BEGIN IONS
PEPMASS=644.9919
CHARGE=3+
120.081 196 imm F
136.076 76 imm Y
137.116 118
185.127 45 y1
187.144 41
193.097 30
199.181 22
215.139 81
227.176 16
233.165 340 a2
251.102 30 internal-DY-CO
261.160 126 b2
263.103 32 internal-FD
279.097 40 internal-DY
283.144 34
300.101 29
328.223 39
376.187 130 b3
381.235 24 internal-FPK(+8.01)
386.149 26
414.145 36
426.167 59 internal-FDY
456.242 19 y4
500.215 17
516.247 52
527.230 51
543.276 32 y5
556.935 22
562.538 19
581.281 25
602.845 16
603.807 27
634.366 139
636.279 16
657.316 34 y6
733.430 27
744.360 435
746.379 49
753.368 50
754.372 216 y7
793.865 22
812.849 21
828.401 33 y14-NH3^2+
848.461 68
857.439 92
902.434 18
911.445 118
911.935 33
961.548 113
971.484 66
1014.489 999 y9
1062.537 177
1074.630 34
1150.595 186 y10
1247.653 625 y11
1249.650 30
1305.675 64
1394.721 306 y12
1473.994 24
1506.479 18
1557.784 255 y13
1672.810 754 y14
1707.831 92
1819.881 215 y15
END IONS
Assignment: LFDYFPK(+8.01)PYPNSEAAR(+10.01)
Probability: 99%
Modifications: a heavy SILAC label on K7 and a heavy SILAC label on R16; Calculated monoisotopic mass: 1931.9537 Da; Precursor mass error: +0.1 ppm; Bond coverage: 12 of 15; Protein match: Cytochrome c1, heme protein, mitochondrial (CYC1, P08574); Residues: 171-186; Organism: Homo sapiens; Precursor neutral mass: 1931.954 Da; Residues the ladder does not order: P8-Y9, E13-A15

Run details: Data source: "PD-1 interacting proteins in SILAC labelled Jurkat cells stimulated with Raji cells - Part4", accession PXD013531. In terms of species, the sample is from Homo sapiens. Digestion was done with trypsin. The measurements were made on Orbitrap Fusion Lumos. Fragments with a clear isotope pattern were recalculated as singly charged ions.